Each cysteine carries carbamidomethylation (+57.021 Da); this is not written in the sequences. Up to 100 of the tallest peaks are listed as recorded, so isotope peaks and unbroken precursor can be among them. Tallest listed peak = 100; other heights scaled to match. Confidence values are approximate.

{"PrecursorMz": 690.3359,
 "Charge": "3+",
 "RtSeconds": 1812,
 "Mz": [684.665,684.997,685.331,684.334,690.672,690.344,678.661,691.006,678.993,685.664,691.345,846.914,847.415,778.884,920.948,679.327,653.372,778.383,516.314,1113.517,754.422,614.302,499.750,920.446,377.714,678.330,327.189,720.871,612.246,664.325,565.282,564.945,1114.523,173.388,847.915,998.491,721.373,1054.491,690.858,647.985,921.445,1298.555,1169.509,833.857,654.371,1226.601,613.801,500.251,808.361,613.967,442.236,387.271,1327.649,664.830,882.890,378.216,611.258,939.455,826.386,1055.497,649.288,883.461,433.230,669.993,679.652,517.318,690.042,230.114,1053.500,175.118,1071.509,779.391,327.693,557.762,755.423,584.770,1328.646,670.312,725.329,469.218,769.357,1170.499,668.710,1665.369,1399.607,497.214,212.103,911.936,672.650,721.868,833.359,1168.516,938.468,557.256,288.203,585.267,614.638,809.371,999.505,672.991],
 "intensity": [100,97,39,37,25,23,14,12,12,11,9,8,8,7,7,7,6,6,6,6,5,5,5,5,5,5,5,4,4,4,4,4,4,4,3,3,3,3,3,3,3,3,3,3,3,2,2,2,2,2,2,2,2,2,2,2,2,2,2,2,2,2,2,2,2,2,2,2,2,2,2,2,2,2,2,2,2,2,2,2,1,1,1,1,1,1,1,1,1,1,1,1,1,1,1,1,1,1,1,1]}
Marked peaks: 175.12 = y1 | 212.10 = b2-H2O | 230.11 = b2 | 288.20 = y2 | 327.19 = y5++ | 327.69 = y5++ M+1 | 377.71 = y6++ | 378.22 = y6++ M+1 | 387.27 = y3 | 433.23 = y7-H2O++ | 442.24 = y7++ | 497.21 = b4-NH3 | 499.75 = y8++ | 500.25 = y8++ M+1 | 516.31 = y4 | 517.32 = y4 M+1 | 557.26 = y9++ | 557.76 = y9++ M+1 | 564.95 = y14+++ | 565.28 = y14+++ M+1 | 584.77 = b10-H2O++ | 585.27 = b10-H2O++ M+1 | 611.26 = b5-H2O | 612.25 = b5-NH3 | 613.80 = y10++ | 613.97 = y15+++ | 649.29 = b11-H2O++ | 653.37 = y5 | 654.37 = y5 M+1 | 664.33 = y11++ | 664.83 = y11++ M+1 | 684.33 = parent-H2O+++ | 684.67 = parent-NH3+++ | 685.00 = parent-NH3+++ M+1 | 685.33 = parent-NH3+++ M+2 | 685.66 = parent-NH3+++ M+3 | 720.87 = y12++ | 721.37 = y12++ M+1 | 725.33 = b6-NH3 | 754.42 = y6 | 755.42 = y6 M+1 | 778.38 = y13++ | 778.88 = y13++ M+1 | 779.39 = y13++ M+2 | 833.36 = b14-NH3++ | 846.91 = y14++ | 847.42 = y14++ M+1 | 847.92 = y14++ M+2 | 882.89 = b15-NH3++ | 883.46 = y7 | 911.94 = y15-NH3++ | 920.45 = y15++ | 920.95 = y15++ M+1 | 921.45 = y15++ M+2 | 938.47 = b8-H2O | 939.46 = b8-NH3 | 998.49 = y8 | 1053.50 = b9-H2O | 1054.49 = b9-NH3 | 1055.50 = b9-NH3 M+1 | 1071.51 = b9 | 1113.52 = y9 | 1114.52 = y9 M+1 | 1168.52 = b10-H2O | 1169.51 = b10-NH3 | 1226.60 = y10 | 1298.56 = b11-NH3 | 1327.65 = y11 | 1328.65 = y11 M+1 | 1399.61 = b12-NH3
Match: QTFHDLTLDDETHEVLR
Confidence in the match: 0.99
Could also be: none
Chemical formula: C89H137N25O32 | Calculated monoisotopic mass: 2067.9861 Da | Mass error: -0.1 ppm | Backbone bonds with an ion: 15 of 16 | Organism: Ferrimicrobium acidiphilum | Order not fixed by the main ion series: Q1-T2

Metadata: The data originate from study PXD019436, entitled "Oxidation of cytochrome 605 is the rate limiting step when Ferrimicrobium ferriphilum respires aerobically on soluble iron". Species of origin: Ferrimicrobium acidiphilum DSM 19497. Protease for the digest: trypsin. Note that the data were acquired on Orbitrap Fusion with HCD fragmentation.